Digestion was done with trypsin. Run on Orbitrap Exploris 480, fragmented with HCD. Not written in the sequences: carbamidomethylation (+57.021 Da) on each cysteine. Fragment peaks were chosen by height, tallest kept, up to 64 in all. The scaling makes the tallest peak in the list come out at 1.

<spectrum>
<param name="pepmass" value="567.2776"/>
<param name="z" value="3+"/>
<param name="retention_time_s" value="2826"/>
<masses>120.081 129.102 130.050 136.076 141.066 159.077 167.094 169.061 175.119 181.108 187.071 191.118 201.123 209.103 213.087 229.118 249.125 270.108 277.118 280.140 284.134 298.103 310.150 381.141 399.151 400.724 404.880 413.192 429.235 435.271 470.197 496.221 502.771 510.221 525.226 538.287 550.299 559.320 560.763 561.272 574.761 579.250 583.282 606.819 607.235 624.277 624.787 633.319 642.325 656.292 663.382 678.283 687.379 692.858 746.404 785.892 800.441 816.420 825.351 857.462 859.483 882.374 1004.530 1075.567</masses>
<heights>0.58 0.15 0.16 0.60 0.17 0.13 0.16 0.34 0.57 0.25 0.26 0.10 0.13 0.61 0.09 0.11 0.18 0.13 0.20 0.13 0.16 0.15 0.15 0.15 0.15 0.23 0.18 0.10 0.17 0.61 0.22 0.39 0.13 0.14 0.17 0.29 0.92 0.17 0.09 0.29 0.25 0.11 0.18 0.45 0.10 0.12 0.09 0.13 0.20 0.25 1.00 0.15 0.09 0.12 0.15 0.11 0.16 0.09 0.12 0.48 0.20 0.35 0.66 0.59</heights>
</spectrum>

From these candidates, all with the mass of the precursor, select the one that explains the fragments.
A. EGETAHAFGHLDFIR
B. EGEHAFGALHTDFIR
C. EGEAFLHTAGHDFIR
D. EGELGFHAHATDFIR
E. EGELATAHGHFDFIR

A - EGETAHAFGHLDFIR. Matched b and y ions: 16 for A, 6 for B, 6 for C, 6 for D and 6 for E.

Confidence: 99%
Interpreted peaks: y1 (175.12) | y3 (435.27) | y4 (550.30) | y5 (663.38) | y6 (800.44) | y6++ (400.72) | y7 (857.46) | y7++ (429.24) | y8 (1004.53) | y8++ (502.77) | y9 (1075.57) | y9++ (538.29) | y10++ (606.82) | y12++ (692.86) | y14++ (785.89) | b2 (187.07) | b2-H2O (169.06) | b3-H2O (298.10) | b4-H2O (399.15) | b7-H2O (678.28) | b8-H2O (825.35) | b9-H2O (882.37) | b10-H2O++ (510.22) | b12-H2O++ (624.28) | a2 (159.08) | precursor-H2O+++ (561.27) | internal AH-CO (181.11) | internal LD-CO (201.12) | internal AH (209.10) | internal LD (229.12) | internal AHA (280.14) | internal TAH (310.15) | internal HAFG (413.19) | Imm-F (120.08)